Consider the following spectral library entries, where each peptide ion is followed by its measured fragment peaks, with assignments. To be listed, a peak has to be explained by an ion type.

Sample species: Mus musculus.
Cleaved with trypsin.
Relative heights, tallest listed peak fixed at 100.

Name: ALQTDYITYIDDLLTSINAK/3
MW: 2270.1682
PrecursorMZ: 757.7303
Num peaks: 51
101.071 16 imm Q
129.102 18 y1-H2O
130.086 5 y1-NH3
136.076 100 imm Y
147.113 12 y1
157.133 31 a2
185.128 19 b2
201.123 10 y2-NH3
215.140 7 IT internal
218.150 12 y2
228.133 5 IN internal
229.118 8 ID internal
230.113 5 QT internal
237.123 14 TY-CO internal
242.149 5 LQ internal
249.160 15 YI-CO internal
265.118 12 TY internal
277.155 9 YI internal
313.187 13 b3
315.166 19 y3-NH3
332.193 37 y3
344.145 21 IDD internal
345.142 10 QTD internal
360.193 6 YIT-H2O internal
378.200 5 YIT internal
380.145 11 TDY internal
392.181 7 DYI internal
445.278 18 y4
457.229 5 IDDL internal
493.230 11 TDYI internal
507.208 9 YIDD internal
508.205 6 QTDY internal
511.249 6 b5-H2O
529.258 10 b5
532.309 42 y5
633.356 93 y6
674.311 7 b6-H2O
675.304 6 b6-NH3
692.323 17 b6
746.440 59 y7
787.400 5 b7-H2O
805.410 11 b7
859.527 13 y8
888.443 14 b8-H2O
906.455 9 b8
974.553 15 y9
1051.511 11 b9-H2O
1069.521 6 b9
1071.572 8 y10-H2O
1089.578 38 y10
1202.664 12 y11
Certainty: 99%

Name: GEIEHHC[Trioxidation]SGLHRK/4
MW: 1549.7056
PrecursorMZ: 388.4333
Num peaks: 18
102.055 31 imm E
110.071 31 imm H
129.102 100 y1-H2O
130.086 24 y1-NH3
147.113 37 y1
159.076 22 a2
187.071 12 b2
220.639 9 y3++
303.215 10 y2
305.693 23 y5++
349.208 28 y6++
440.272 16 y3
455.555 6 y11+++
493.233 7 y8++
517.251 6 IEHH internal
610.377 5 y5
626.283 5 y10++
848.407 6 y7
Certainty: 90%